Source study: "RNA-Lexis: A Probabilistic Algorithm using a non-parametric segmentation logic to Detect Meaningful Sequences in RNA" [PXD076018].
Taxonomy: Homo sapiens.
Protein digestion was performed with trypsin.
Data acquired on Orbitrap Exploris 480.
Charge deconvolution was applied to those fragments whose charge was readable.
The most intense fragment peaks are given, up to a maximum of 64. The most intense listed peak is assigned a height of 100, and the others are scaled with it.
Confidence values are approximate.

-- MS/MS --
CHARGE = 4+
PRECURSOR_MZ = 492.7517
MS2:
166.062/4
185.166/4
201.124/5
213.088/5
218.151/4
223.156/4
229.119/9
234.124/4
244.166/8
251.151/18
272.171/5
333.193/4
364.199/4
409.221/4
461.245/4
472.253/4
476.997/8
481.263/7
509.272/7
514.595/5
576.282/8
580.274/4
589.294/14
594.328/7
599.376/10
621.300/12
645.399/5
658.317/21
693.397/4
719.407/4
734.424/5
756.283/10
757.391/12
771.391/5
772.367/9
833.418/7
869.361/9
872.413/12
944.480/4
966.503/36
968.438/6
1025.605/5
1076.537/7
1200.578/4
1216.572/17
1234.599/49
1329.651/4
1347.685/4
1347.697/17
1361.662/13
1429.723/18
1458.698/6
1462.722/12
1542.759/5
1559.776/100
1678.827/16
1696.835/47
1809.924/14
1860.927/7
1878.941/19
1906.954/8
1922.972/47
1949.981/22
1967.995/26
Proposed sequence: (cam)-TLHPDLGTDKDKEQWK (prob. 0.75); else TLH(cam)PDLGTDKDKEQWK (prob. 0.10)
The peaks do not settle the modification site.
From protein: L-lactate dehydrogenase A chain (LDHA, P00338) | Position in protein: 213-228
Peak annotations for the first candidate: 1559.776 is y13+, 1234.599 is y10+, 1696.835 is y14+, 1967.995 is p+, 251.151 is int LH, 1678.827 is y14-H2O+, 1809.924 is y15+, 589.294 is y9++, 1361.662 is b12-NH3+, 1462.722 is y12+, 621.300 is b5+, 229.119 is int DL, 244.166 is a2+, 833.418 is y6+, 481.263 is y7++, 1076.537 is y8+, 771.391 is y13-H2O++, 213.088 is int PD, 1542.759 is y13-NH3+, 201.124 is int DL-CO, 409.221 is b3+, 472.253 is y7-H2O++, 1347.685 is y11+, 223.156 is int LH-CO, 944.480 is y7-NH3+, 333.193 is y2+